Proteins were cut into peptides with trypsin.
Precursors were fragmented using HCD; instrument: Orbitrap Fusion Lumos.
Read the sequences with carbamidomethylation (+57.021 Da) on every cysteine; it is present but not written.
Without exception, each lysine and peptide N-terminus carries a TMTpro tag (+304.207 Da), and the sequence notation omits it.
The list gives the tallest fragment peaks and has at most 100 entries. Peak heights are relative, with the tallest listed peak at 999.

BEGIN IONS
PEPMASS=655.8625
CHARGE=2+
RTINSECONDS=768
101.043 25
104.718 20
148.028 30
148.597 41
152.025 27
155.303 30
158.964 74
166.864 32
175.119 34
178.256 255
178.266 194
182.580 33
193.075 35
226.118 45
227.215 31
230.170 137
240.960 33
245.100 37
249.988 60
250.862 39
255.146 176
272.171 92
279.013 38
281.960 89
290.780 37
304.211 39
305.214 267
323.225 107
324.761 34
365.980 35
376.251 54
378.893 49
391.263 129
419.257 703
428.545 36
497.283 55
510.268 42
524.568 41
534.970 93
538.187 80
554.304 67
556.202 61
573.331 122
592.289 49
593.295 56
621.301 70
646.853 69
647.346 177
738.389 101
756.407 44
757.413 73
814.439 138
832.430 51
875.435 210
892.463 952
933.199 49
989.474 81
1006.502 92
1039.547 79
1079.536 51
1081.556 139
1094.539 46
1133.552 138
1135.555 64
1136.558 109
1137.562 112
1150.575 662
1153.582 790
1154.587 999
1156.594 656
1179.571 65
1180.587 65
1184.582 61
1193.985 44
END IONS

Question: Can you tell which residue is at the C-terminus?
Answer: Arginine, R.

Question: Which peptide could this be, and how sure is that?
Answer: NPGPSGPQPR
Match confidence: 0.99

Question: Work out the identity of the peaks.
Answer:
  892.463 y9
  419.257 b1
  305.214 whole tag
  875.435 y9-17
  647.346 p-17^2
  255.146 y2-17
  814.439 b6
  391.263 a1
  573.331 b3
  738.389 y7
  272.171 y2
  1039.547 b8
  757.413 b5
  646.853 p-18^2
  554.304 y5
  497.283 y4
  175.119 y1

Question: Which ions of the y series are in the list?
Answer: y1, y2, y4, y5, y7 and y9.

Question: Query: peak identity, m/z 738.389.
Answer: At m/z 738.389 the ion is y7, which denotes the last 7 residues (PSGPQPR), charge 1+.

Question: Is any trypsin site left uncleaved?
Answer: No.